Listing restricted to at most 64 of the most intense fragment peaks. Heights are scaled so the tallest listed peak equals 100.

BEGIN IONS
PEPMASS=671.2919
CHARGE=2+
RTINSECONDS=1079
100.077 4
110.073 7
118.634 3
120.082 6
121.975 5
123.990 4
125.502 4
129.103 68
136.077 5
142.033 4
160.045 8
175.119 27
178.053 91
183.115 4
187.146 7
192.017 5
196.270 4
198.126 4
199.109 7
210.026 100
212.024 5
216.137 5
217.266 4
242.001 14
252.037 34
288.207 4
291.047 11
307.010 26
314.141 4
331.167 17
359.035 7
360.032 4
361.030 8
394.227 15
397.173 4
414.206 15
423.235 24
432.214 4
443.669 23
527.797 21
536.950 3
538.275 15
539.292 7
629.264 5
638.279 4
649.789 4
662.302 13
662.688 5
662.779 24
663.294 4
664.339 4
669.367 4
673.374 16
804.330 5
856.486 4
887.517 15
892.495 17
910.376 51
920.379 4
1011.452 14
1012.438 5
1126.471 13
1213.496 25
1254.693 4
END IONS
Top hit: KSDTPC[Carbamidomethyl]DDFTR [high, 99%]
PTMs: carbamidomethylation on C6
Monoisotopic mass: 1340.5667 Da
Matched intensity: 31%
Bond coverage: 7 of 10
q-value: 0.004
From protein: Progranulin (Grn, P28798)
Interpreted peaks: 120.082 [imm. F], 175.119 [y1], 198.126 [b2-H2O], 199.109 [b2-NH3], 216.137 [b2], 314.141 [b3-NH3], 331.167 [b3], 414.206 [b4-H2O], 423.235 [y3], 432.214 [b4], 538.275 [y4], 662.302 [parent-H2O++], 662.779 [parent-NH3++], 804.330 [b7], 910.376 [y7], 1011.452 [y8], 1126.471 [y9], 1213.496 [y10]

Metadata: This one is from Mus musculus. Peptides were generated by digestion with trypsin.